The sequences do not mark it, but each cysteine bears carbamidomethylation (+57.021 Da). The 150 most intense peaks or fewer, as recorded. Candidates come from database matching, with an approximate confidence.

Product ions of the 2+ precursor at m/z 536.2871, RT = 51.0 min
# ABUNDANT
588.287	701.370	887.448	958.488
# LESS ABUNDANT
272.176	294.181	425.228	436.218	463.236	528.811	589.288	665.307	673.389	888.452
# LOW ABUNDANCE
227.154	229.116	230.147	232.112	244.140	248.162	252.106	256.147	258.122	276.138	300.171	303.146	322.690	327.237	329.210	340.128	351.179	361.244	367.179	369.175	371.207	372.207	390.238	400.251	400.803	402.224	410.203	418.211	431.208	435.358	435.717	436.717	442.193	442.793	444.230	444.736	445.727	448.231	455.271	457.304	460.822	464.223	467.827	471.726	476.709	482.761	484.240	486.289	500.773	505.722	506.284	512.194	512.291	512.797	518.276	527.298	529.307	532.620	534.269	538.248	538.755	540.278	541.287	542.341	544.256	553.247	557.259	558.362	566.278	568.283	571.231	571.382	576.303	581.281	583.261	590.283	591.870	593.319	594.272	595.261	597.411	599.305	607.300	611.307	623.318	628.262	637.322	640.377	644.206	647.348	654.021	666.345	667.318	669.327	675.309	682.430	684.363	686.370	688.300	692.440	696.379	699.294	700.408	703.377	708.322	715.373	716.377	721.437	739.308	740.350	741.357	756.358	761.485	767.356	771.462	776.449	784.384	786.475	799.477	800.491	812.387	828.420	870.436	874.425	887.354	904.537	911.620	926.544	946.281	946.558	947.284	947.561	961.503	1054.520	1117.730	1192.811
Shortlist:
1) LAWIYMFK 0.99
Formula: C55H78N10O10S
Theoretical neutral mass: 1070.5623 Da
Precursor mass error: -2.5 ppm
Explained intensity: 52%
Bonds covered: 6 of 7
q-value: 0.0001
Precursor neutral mass: 1070.560 Da
Fragment assignments:
258.12	int(AW)
272.18	int(WI-28)
294.18	y2
300.17	int(WI)
371.21	b3
372.21	b3 isotope
425.23	y3
435.72	y6-17^2
444.23	y6^2
463.24	int(WIY)
534.27	int(AWIY)
588.29	y4
589.29	y4 isotope
594.27	int(WIYM)
647.35	b5
701.37	y5
870.44	y6-17
887.45	y6
888.45	y6 isotope
958.49	y7

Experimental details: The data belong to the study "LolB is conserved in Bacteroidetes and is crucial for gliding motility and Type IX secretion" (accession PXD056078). Biological source: Flavobacterium johnsoniae. Proteins were cut into peptides with trypsin. For these measurements the instrument was timsTOF Pro.